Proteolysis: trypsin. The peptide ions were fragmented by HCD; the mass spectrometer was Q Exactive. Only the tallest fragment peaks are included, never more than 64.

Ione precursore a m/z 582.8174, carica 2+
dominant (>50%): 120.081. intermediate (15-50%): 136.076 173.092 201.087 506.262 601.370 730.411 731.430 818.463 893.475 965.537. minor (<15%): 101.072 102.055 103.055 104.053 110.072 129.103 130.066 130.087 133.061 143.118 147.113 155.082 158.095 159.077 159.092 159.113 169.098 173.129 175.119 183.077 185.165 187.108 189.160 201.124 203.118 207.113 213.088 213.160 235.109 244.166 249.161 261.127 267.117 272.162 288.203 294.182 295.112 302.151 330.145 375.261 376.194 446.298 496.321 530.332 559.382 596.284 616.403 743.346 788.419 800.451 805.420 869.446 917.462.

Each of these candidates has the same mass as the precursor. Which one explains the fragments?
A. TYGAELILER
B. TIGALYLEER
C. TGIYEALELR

C, which is TGIYEALELR. The number of matched b and y ions is 2 for A, 3 for B and 8 for C.

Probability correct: 99%
Ions assigned:
102.055  Imm-E
136.076  Imm-Y
158.095  y1-NH3
159.077  b2
175.119  y1
244.166  a3
272.162  b3
288.203  y2
530.332  y4
601.370  y5
730.411  y6
893.475  y7